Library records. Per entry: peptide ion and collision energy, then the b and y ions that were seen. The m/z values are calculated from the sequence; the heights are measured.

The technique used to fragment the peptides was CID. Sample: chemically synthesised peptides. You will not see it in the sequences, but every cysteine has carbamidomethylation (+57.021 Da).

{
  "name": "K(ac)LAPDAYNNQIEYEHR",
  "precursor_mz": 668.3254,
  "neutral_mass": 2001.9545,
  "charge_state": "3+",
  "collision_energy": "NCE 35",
  "mz": [284.197, 312.178, 355.234, 441.220, 515.254, 544.760, 567.314, 579.283, 601.781, 604.284, 638.351, 683.313, 718.831, 733.326, 776.345, 801.414, 824.871, 846.410, 860.390, 915.457, 916.932],
  "intensity": [9.0, 2.0, 19.0, 1.0, 1.0, 1.0, 1.0, 3.0, 1.0, 4.0, 2.0, 2.0, 7.0, 6.0, 3.0, 1.0, 83.0, 4.0, 100.0, 2.0, 3.0],
  "annotation": ["b2", "y2", "b3", "y3", "b9(2+)", "y8(2+)", "b5", "b10(2+)", "y9(2+)", "y4", "b6", "y10(2+)", "y11(2+)", "y5", "y12(2+)", "b7", "y13(2+)", "y6", "y14(2+)", "b8", "y15(2+)"]
}

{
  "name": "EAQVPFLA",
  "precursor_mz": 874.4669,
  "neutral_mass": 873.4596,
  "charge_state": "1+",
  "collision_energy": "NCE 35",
  "mz": [329.146, 350.207, 428.214, 447.260, 525.267, 546.329, 672.335, 674.387, 785.419],
  "intensity": [3.0, 1.0, 9.0, 100.0, 2.0, 6.0, 5.0, 6.0, 74.0],
  "annotation": ["b3", "y3", "b4", "y4", "b5", "y5", "b6", "y6", "b7"]
}

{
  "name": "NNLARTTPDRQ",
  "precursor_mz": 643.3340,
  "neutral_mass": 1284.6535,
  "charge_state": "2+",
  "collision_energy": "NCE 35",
  "mz": [229.093, 303.178, 342.177, 359.180, 386.209, 413.214, 418.204, 434.735, 437.230, 472.749, 492.249, 515.257, 529.291, 569.315, 570.299, 586.313, 616.305, 670.363, 717.353, 771.411, 873.454, 983.490, 1139.592],
  "intensity": [3.4, 46.1, 7.9, 1.1, 2.2, 3.4, 2.2, 1.1, 5.6, 3.4, 3.4, 23.6, 4.5, 30.3, 100.0, 14.6, 16.9, 4.5, 15.7, 18.0, 2.2, 76.4, 2.2],
  "annotation": ["b2", "y2", "b3", "y6(2+)", "b7(2+)", "b4", "y3", "b8(2+)", "y7(2+)", "y8(2+)", "b9(2+)", "y4", "y9(2+)", "b5", "b10(2+)", "y10(2+)", "y5", "b6", "y6", "b7", "y7", "b9", "b10"]
}

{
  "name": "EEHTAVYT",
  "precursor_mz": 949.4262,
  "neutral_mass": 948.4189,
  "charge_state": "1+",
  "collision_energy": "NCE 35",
  "mz": [396.151, 453.234, 497.199, 554.282, 568.236, 667.305, 691.341, 820.384, 830.368],
  "intensity": [3.0, 1.0, 8.0, 1.0, 26.0, 100.0, 11.0, 2.0, 93.0],
  "annotation": ["b3", "y4", "b4", "y5", "b5", "b6", "y6", "y7", "b7"]
}

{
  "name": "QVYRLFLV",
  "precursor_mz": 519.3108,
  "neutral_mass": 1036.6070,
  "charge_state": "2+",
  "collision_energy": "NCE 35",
  "mz": [228.134, 231.170, 274.153, 324.216, 378.239, 391.198, 404.229, 405.747, 455.281, 460.771, 491.323, 647.424, 660.383, 807.451, 810.487, 920.535],
  "intensity": [7.0, 26.0, 2.0, 1.0, 10.0, 5.0, 10.0, 7.0, 3.0, 100.0, 34.0, 6.0, 1.0, 22.0, 25.0, 7.0],
  "annotation": ["b2", "y2", "b4(2+)", "y5(2+)", "y3", "b3", "b6(2+)", "y6(2+)", "y7(2+)", "b7(2+)", "y4", "y5", "b5", "b6", "y6", "b7"]
}

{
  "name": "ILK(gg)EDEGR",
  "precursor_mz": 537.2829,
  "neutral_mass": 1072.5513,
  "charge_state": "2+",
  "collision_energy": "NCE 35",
  "mz": [175.119, 227.175, 232.140, 299.682, 303.130, 357.195, 361.183, 424.199, 450.227, 469.313, 476.210, 480.741, 598.356, 605.253, 713.383, 842.425, 847.390, 899.447, 960.474],
  "intensity": [12.0, 6.0, 8.0, 1.0, 3.0, 3.0, 30.0, 100.0, 6.0, 37.0, 15.0, 55.0, 6.0, 51.0, 9.0, 10.0, 52.0, 5.0, 2.0],
  "annotation": ["y1", "b2", "y2", "b4(2+)", "y5(2+)", "b5(2+)", "y3", "y6(2+)", "b7(2+)", "b3", "y4", "y7(2+)", "b4", "y5", "b5", "b6", "y6", "b7", "y7"]
}

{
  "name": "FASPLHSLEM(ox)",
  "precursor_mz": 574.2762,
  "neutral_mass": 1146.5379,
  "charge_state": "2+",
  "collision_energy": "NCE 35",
  "mz": [166.053, 219.113, 295.096, 306.145, 408.180, 421.707, 465.223, 491.753, 495.212, 500.742, 516.282, 632.271, 653.341, 740.373, 745.355, 842.408, 853.457, 929.440, 982.499, 1000.477],
  "intensity": [13.3, 31.7, 16.7, 33.3, 6.7, 15.0, 93.3, 10.0, 18.3, 8.3, 6.7, 20.0, 20.0, 3.3, 3.3, 91.7, 43.3, 90.0, 100.0, 5.0],
  "annotation": ["y1", "b2", "y2", "b3", "y3", "y7(2+)", "y8(2+)", "b9(2+)", "y4", "y9(2+)", "b5", "y5", "b6", "b7", "y6", "y7", "b8", "y8", "b9", "y9"]
}

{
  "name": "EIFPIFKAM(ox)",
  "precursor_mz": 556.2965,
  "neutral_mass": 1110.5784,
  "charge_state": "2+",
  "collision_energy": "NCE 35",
  "mz": [166.053, 237.090, 243.134, 361.699, 365.185, 390.202, 435.233, 487.255, 491.775, 512.254, 600.339, 625.338, 722.391, 747.408, 869.459, 946.540, 982.543],
  "intensity": [1.0, 1.0, 37.0, 64.0, 30.0, 23.0, 100.0, 1.0, 2.0, 28.0, 3.0, 5.0, 85.0, 6.0, 48.0, 3.0, 3.0],
  "annotation": ["y1", "y2", "b2", "y6(2+)", "y3", "b3", "y7(2+)", "b4", "y8(2+)", "y4", "b5", "y5", "y6", "b6", "y7", "b8", "y8"]
}

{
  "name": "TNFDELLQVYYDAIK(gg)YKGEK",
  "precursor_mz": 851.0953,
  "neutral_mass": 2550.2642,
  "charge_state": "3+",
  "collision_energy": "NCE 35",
  "mz": [333.177, 363.166, 461.272, 478.193, 525.801, 583.314, 607.236, 624.335, 664.846, 720.320, 746.378, 795.912, 833.404, 859.941, 866.473, 916.483, 961.463, 973.025, 979.557, 1037.546, 1050.594, 1060.531, 1095.060, 1138.565, 1165.621, 1168.594, 1203.087, 1225.616],
  "intensity": [1.0, 3.0, 5.0, 2.0, 3.0, 2.0, 3.0, 2.0, 3.0, 5.0, 11.0, 13.0, 18.0, 7.0, 4.0, 27.0, 2.0, 29.0, 1.0, 15.0, 2.0, 2.0, 22.0, 1.0, 1.0, 100.0, 1.0, 3.0],
  "annotation": ["y3", "b3", "y4", "b4", "y8(2+)", "y9(2+)", "b5", "y5", "y10(2+)", "b6", "y11(2+)", "y12(2+)", "b7", "y13(2+)", "y6", "y14(2+)", "b8", "y15(2+)", "y7", "y16(2+)", "y8", "b9", "y17(2+)", "b18(2+)", "y9", "y18(2+)", "b19(2+)", "y19(2+)"]
}

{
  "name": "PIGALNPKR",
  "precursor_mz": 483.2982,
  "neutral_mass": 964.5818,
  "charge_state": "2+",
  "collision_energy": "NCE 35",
  "mz": [175.119, 211.144, 268.166, 339.203, 378.230, 434.772, 452.287, 514.310, 627.394, 698.431, 755.452, 791.477, 868.536],
  "intensity": [2.0, 18.0, 8.0, 19.0, 3.0, 8.0, 34.0, 72.0, 23.0, 6.0, 100.0, 2.0, 5.0],
  "annotation": ["y1", "b2", "b3", "b4", "y7(2+)", "y8(2+)", "b5", "y4", "y5", "y6", "y7", "b8", "y8"]
}